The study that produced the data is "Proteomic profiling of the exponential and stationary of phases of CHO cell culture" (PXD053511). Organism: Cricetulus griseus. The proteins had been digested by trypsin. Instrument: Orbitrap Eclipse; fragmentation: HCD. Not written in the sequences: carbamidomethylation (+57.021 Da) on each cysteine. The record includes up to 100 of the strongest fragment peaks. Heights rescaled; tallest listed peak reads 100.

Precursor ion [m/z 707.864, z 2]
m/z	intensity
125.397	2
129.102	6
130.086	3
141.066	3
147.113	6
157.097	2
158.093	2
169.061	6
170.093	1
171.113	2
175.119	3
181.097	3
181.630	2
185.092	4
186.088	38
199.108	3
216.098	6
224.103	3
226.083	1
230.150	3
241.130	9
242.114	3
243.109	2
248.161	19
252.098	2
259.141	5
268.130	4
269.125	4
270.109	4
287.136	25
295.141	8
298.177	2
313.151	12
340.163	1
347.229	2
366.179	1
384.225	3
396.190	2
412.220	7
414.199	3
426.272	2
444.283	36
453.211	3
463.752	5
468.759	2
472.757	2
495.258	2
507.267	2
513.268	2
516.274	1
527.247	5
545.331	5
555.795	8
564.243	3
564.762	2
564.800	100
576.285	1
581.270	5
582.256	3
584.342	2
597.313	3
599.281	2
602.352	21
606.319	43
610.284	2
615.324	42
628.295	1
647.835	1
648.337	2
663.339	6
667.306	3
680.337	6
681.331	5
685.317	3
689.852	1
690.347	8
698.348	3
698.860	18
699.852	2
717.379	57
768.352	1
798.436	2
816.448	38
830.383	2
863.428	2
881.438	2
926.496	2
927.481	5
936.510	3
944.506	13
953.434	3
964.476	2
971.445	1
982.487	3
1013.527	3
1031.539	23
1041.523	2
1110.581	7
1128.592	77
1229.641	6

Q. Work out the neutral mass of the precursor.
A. The expression (m/z − 1.00728) × 2 evaluates to 1413.713 Da.

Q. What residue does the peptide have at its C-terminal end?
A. K (lysine).

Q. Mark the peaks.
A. y1+ 147.11, y2+ 248.16, y3+ 347.23, y4+ 444.28, y5+ 545.33, y6+ 602.35, y7+ 717.38, y8+ 816.45, y9+ 944.51, y9++ 472.76, y10+ 1031.54, y10++ 516.27, y11+ 1128.59, y11++ 564.80, y12+ 1229.64, y12++ 615.32, b2+ 186.09, b3+ 287.14, b6+ 599.28, b7+ 698.35, b10+ 971.45, y1-H2O+ 129.10, y1-NH3+ 130.09, y2-H2O+ 230.15, y4-H2O+ 426.27, y6-H2O+ 584.34, y8-H2O+ 798.44, y9-H2O+ 926.50, y9-NH3+ 927.48, y9-H2O++ 463.75, y10-H2O+ 1013.53, y10-H2O++ 507.27, y11-H2O+ 1110.58, y11-H2O++ 555.80, y12-H2O++ 606.32, y13-H2O++ 663.34, b2-NH3+ 169.06, b3-H2O+ 269.13, b3-NH3+ 270.11, b4-H2O+ 366.18, b5-H2O+ 453.21, b6-H2O+ 581.27, b6-NH3+ 582.26, b7-H2O+ 680.34, b10-H2O+ 953.43, a2+ 158.09, a3+ 259.14, precursor-H2O++ 698.86, int. PS-CO 157.10, int. TP-CO 171.11, int. TP-H2O 181.10, int. PS 185.09, int. TP 199.11, int. NT 216.10, int. NTP-H2O 295.14, int. TPV 298.18, int. NTP 313.15, int. PSQV 412.22, int. TPSQ 414.20, int. PSQVN(deam) 527.25

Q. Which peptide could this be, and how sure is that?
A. ANTPSQVN(deam)GTPVTK - near certain

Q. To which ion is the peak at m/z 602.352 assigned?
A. That's y6+ at m/z 602.352, in other words the last 6 residues (GTPVTK), charge 1+.

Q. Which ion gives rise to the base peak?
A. m/z 564.800, ion y11++, the last 11 residues (PSQVNGTPVTK), charge 2+.